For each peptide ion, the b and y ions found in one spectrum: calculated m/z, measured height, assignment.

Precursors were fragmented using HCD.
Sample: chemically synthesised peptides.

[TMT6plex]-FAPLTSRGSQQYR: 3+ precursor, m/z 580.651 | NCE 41
175.119; 43 (y1) / 338.182; 7 (y2) / 377.239; 27 (b1) / 447.731; 2 (y7 2+) / 448.276; 100 (b2) / 466.241; 5 (y3) / 491.247; 3 (y8 2+) / 501.800; 5 (b7 2+)
541.771; 2 (y9 2+) / 545.328; 5 (b3) / 573.827; 5 (b9 2+) / 594.299; 5 (y4) / 637.856; 15 (b10 2+) / 646.839; 15 (y11 2+) / 658.413; 20 (b4) / 681.331; 5 (y5)
682.357; 15 (y12 2+) / 701.886; 10 (b11 2+) / 738.353; 28 (y6) / 759.460; 4 (b5) / 783.417; 7 (b12 2+) / 846.492; 1 (b6)

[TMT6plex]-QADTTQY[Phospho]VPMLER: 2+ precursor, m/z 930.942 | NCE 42
175.119; 100 (y1) / 304.162; 21 (y2) / 358.229; 86 (b1) / 417.246; 21 (y3) / 429.266; 33 (b2) / 544.293; 99 (b3) / 548.286; 8 (y4) / 645.341; 96 (y5)
744.407; 15 (y6) / 746.388; 21 (b5) / 874.447; 50 (b6) / 987.437; 5 (y7) / 1117.476; 9 (b7) / 1317.591; 6 (y10)

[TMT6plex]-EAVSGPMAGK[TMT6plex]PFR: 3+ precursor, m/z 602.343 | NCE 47
175.119; 61 (y1) / 322.187; 4 (y2) / 359.213; 81 (b1) / 388.753; 3 (y4 2+) / 417.263; 4 (y5 2+) / 419.240; 38 (y3) / 430.250; 100 (b2) / 529.318; 46 (b3)
566.829; 11 (y8 2+) / 595.339; 9 (y9 2+) / 616.350; 33 (b4) / 638.855; 9 (y10 2+) / 673.372; 85 (b5) / 688.390; 4 (y11 2+) / 693.894; 5 (b10 2+) / 723.908; 6 (y12 2+)
770.425; 6 (b6) / 833.519; 11 (y5) / 901.465; 6 (b7) / 904.557; 11 (y6) / 972.502; 3 (b8) / 1132.650; 6 (y8) / 1189.671; 10 (y9) / 1276.703; 17 (y10)
1375.772; 3 (y11)

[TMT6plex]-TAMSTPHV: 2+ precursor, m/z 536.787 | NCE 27
255.145; 16 (y2) / 331.218; 2 (b1) / 352.198; 61 (y3) / 402.255; 4 (b2) / 478.247; 100 (b7 2+) / 533.295; 6 (b3) / 620.328; 11 (b4) / 721.375; 81 (b5)
818.428; 2 (b6)

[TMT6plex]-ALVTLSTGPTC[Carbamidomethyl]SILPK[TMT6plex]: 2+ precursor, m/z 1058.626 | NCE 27
301.207; 6 (b1) / 376.276; 4 (y1) / 414.291; 12 (b2) / 473.328; 100 (y2) / 513.360; 23 (b3) / 586.413; 18 (y3) / 614.407; 13 (b4) / 699.497; 4 (y4)
727.492; 21 (b5) / 786.529; 3 (y5) / 814.524; 13 (b6) / 915.571; 9 (b7) / 946.559; 2 (y6) / 972.593; 10 (b8) / 1144.660; 7 (y8) / 1170.693; 1 (b10)
1201.681; 9 (y9) / 1302.729; 4 (y10) / 1330.724; 1 (b11) / 1389.761; 7 (y11) / 1417.756; 1 (b12) / 1502.845; 2 (y12) / 1530.840; 4 (b13) / 1603.893; 3 (y13)
1643.924; 7 (b14)

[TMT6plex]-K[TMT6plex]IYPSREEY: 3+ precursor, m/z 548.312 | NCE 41
182.081; 22 (y1) / 294.218; 55 (b1 2+) / 350.760; 54 (b2 2+) / 390.680; 2 (y6 2+) / 432.291; 100 (b3 2+) / 480.818; 4 (b4 2+) / 524.334; 29 (b5 2+) / 587.428; 15 (b1)
596.267; 4 (y4) / 602.384; 1 (b6 2+) / 683.299; 6 (y5) / 700.512; 7 (b2) / 780.352; 53 (y6) / 863.576; 9 (b3) / 943.416; 21 (y7) / 1047.660; 2 (b5)
1056.500; 19 (y8)

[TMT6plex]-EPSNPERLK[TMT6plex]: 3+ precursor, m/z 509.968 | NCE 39
323.234; 22 (y3 2+) / 359.213; 46 (b1) / 376.276; 45 (y1) / 436.282; 10 (y5 2+) / 489.360; 35 (y2) / 520.272; 15 (b7 2+) / 543.298; 11 (b3) / 585.346; 100 (y8 2+)
657.341; 42 (b4) / 871.556; 3 (y5) / 883.436; 6 (b6)

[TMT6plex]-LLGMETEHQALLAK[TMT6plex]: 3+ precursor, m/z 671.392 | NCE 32
343.254; 5 (b1) / 376.276; 24 (y1) / 436.792; 1 (y6 2+) / 447.313; 56 (y2) / 456.338; 4 (b2) / 505.321; 15 (y7 2+) / 513.360; 3 (b3) / 560.397; 58 (y3)
570.800; 44 (b8 2+) / 620.367; 3 (y9 2+) / 634.829; 93 (b9 2+) / 644.400; 5 (b4) / 670.348; 100 (b10 2+) / 673.481; 46 (y4) / 726.890; 41 (b11 2+) / 744.518; 62 (y5)
773.443; 12 (b5) / 778.919; 2 (y12 2+) / 783.432; 12 (b12 2+) / 818.950; 3 (b13 2+) / 835.461; 3 (y13 2+) / 872.577; 24 (y6) / 874.491; 9 (b6) / 1003.533; 45 (b7)
1009.636; 3 (y7) / 1140.592; 9 (b8)

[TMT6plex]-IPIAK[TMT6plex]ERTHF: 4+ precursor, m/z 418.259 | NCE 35
166.086; 20 (y1) / 303.145; 4 (y2) / 343.254; 100 (b1) / 404.193; 1 (y3) / 422.948; 12 (b7 3+) / 440.307; 3 (b2) / 443.261; 3 (y9 3+) / 456.631; 5 (b8 3+)
491.347; 3 (b5 2+) / 502.317; 16 (b9 3+) / 523.801; 9 (y6 2+) / 553.391; 7 (b3) / 555.868; 5 (b6 2+) / 559.319; 40 (y7 2+) / 615.861; 7 (y8 2+) / 664.388; 5 (y9 2+)
684.442; 3 (b8 2+) / 689.337; 2 (y5)

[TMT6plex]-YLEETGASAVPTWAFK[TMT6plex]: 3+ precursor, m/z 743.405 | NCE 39
376.276; 74 (y1) / 393.234; 13 (b1) / 489.784; 8 (y6 2+) / 506.318; 25 (b2) / 523.344; 77 (y2) / 594.381; 69 (y3) / 635.360; 34 (b3) / 764.403; 47 (b4)
780.461; 39 (y4) / 865.450; 37 (b5) / 881.508; 17 (y5) / 922.472; 41 (b6) / 978.561; 100 (y6) / 993.509; 26 (b7) / 1080.541; 27 (b8) / 1151.578; 29 (b9)
1250.647; 14 (b10)

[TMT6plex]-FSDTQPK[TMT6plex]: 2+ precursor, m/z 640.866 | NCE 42
376.276; 22 (y1) / 377.239; 19 (b1) / 464.271; 9 (b2) / 473.328; 100 (y2) / 579.298; 53 (b3) / 601.387; 2 (y3) / 680.345; 17 (b4) / 702.435; 14 (y4)
808.404; 28 (b5) / 817.462; 2 (y5) / 904.494; 9 (y6)

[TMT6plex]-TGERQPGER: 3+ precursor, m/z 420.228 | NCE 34
175.119; 100 (y1) / 181.095; 3 (y3 2+) / 229.622; 10 (y4 2+) / 304.162; 5 (y2) / 331.218; 7 (b1) / 337.195; 26 (b4 2+) / 361.183; 15 (y3) / 371.701; 13 (y6 2+)
388.239; 17 (b2) / 401.224; 16 (b5 2+) / 458.236; 54 (y4) / 478.262; 10 (b7 2+) / 517.282; 20 (b3) / 542.783; 26 (b8 2+) / 586.294; 10 (y5) / 673.383; 7 (b4)